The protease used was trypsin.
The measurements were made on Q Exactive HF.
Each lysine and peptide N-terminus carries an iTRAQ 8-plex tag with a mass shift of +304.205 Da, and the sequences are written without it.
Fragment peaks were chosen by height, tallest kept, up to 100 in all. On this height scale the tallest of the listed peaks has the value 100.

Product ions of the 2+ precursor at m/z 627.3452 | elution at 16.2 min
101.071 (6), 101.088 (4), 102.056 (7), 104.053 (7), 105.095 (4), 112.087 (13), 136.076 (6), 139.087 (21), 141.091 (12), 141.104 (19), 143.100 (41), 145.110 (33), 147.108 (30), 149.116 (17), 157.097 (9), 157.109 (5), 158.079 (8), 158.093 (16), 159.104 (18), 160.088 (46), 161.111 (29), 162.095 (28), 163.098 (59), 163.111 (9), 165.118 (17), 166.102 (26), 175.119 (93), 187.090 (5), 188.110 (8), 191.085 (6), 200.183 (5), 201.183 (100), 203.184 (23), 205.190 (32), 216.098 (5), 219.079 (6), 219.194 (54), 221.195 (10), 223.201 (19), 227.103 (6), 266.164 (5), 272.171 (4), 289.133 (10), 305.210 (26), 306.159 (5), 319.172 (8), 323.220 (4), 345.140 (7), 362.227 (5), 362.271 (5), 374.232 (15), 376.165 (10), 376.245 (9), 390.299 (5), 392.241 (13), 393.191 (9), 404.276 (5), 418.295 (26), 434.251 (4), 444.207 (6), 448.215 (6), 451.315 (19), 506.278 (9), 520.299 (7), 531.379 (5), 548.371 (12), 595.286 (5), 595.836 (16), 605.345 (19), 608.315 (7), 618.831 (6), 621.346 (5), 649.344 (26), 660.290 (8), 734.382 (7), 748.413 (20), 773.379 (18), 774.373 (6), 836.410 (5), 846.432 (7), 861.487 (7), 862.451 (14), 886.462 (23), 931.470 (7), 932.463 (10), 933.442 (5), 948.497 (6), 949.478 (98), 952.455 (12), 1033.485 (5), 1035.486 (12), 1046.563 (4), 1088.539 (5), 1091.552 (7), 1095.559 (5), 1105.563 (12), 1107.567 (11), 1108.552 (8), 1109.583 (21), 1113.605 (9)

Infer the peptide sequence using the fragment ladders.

The precursor's neutral mass is 1252.676 Da, given m/z 627.3452 and charge 2+.

y ions read from the C-terminal end; the starting point is water plus a proton (19.018):
y1 175.119: +156.101 = R
y2 306.159: +131.040 = M
y3 393.191: +87.032 = S
y4 506.278: +113.087 = L/I
y5 605.345: +99.067 = V
y6 734.382: +129.037 = E
y7 862.451: +128.069 = Q
From the last y ion to the intact peptide (MH+): 391.23 = S with the terminal +304.21

We read the b series from the N-terminus, starting from a proton (1.007):
b1 392.241: +391.234 = S with the terminal +304.21
b2 520.299: +128.058 = Q
b3 649.344: +129.045 = E
b4 748.413: +99.069 = V
b5 861.487: +113.074 = L/I
Step from the last b ion to MH+ less water: 374.19 = residues left unassigned

The spectrum matches SQEVISMR, whose calculated mass is 1252.675 Da. The ladders do not distinguish L from I.

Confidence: very high
Assigned peaks: [(101.071, "imm(Q)"), (102.056, "imm(E)"), (104.053, "imm(M)"), (112.087, "imm(R-17)"), (157.109, "y1-18"), (158.093, "y1-17"), (175.119, "y1"), (289.133, "y2-17"), (305.210, "intact tag"), (306.159, "y2"), (376.165, "y3-17"), (392.241, "b1"), (393.191, "y3"), (506.278, "y4"), (520.299, "b2"), (605.345, "y5"), (618.831, "prec-17^2"), (621.346, "a3"), (649.344, "b3"), (734.382, "y6"), (748.413, "b4"), (861.487, "b5"), (862.451, "y7")]